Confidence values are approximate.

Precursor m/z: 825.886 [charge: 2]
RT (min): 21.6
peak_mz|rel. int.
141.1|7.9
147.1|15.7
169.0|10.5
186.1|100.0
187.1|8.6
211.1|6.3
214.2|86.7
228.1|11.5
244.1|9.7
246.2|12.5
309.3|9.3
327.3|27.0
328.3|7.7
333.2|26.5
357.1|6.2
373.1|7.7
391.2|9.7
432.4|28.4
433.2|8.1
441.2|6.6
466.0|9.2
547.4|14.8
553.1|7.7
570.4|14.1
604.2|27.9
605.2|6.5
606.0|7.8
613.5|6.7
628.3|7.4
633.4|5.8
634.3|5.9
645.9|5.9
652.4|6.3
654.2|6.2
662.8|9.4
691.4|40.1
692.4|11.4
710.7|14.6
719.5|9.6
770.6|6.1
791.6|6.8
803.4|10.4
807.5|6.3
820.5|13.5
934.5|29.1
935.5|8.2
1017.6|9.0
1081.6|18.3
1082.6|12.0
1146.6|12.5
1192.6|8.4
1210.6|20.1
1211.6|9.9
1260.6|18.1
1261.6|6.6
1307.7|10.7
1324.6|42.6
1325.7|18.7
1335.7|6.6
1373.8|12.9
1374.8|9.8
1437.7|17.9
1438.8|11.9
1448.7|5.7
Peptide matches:
1. NVLNEM(+15.99)NESGDVSVK [confident]
Modified residues: oxidation on M6
Molecular formula: C66H111N19O28S
Calculated mass: 1649.7567 Da
Explained intensity: 71%
Bonds covered: 13 of 14
Taxon: Ruminiclostridium cellulolyticum
Measured neutral mass: 1649.757 Da
Fragment assignments:
ion	m/z
a2	186.1
b2	214.2
y12	1324.6
y7	691.4
y9	934.5
y4	432.4
y6	604.2
b3	327.3
y3	333.2
y11	1210.6
y12 isotope	1325.7
y10	1081.6
y13	1437.7
y1	147.1
y5	547.4
b5	570.4
y8	820.5
y2	246.2
y10 isotope	1082.6
y13 isotope	1438.8
y7 isotope	692.4
y8-NH3 or a7	803.4
y11 isotope	1211.6
y13^2+	719.5
y12^2+	662.8
b3-H2O	309.3
y11-H2O	1192.6
y9 isotope	935.5
y4 isotope	433.2
y11^2+	606.0
b4	441.2
y6 isotope	605.2

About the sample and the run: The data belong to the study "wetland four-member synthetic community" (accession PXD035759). Conditions of this sample: organism: Ruminiclostridium cellulolyticum + Desulfovibrio vulgaris + Methanospirillum hungatei + Methanosaeta concilii; strain: H10 + Hildenborough + JF-1 + GP6; material: cells (quad-culture cell pellet); medium: modified VM medium with 10 g/L cellulose. Digestion was done with trypsin. The mass spectrometer used was LTQ Orbitrap Elite, with HCD as the fragmentation method. Fragment masses are of low resolution, good to about 0.5 m/z.